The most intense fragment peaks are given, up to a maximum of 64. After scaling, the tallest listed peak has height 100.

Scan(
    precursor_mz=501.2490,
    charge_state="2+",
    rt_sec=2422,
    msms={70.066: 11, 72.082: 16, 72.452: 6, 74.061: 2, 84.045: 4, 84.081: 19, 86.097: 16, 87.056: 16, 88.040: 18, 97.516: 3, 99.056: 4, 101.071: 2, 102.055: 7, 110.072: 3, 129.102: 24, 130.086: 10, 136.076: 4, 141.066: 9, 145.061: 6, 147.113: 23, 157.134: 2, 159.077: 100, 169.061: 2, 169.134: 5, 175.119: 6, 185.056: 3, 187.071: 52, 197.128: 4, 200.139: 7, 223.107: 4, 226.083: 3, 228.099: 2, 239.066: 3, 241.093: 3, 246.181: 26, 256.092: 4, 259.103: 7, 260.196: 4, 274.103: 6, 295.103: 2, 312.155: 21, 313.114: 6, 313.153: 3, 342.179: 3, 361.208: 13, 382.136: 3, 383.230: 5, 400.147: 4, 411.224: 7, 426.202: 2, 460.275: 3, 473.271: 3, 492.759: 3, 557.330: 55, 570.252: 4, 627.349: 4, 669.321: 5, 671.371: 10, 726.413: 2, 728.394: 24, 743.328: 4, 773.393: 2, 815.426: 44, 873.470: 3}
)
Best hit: DASGNPVDVK
ID confidence: 99%
PTMs: none
Chemical formula: C41H68N12O17
Calculated monoisotopic mass: 1000.4825 Da
Precursor mass error: +0.9 ppm
Matched intensity: 78%
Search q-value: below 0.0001
Fragment annotation: 147.113 (y1) | 246.181 (y2) | 361.208 (y3) | 460.275 (y4) | 557.330 (y5) | 671.371 (y6) | 728.394 (y7) | 815.426 (y8) | 187.071 (b2) | 274.103 (b3) | 129.102 (y1-H2O) | 130.086 (y1-NH3) | 169.061 (b2-H2O) | 256.092 (b3-H2O) | 313.114 (b4-H2O) | 88.040 (a1) | 159.077 (a2) | 145.061 (SG internal) | 169.134 (PV-CO internal) | 197.128 (PV internal) | 241.093 (SGN-H2O internal) | 259.103 (SGN internal) | 312.155 (PVD internal) | 411.224 (PVDV internal) | 70.066 (imm. P) | 72.082 (imm. V) | 84.081 (imm. K-NH3) | 87.056 (imm. N)

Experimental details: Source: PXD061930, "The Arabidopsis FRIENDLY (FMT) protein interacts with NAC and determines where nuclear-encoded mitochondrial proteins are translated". Sample species: Arabidopsis thaliana. Sample conditions: material: seedlings; time: 8 days growth, 6 h biotin labelling; medium: liquid medium; extract: streptavidin-purified biotinylated proteins, on-bead trypsin digest. Digested with trypsin. Which instrument? Q Exactive Plus.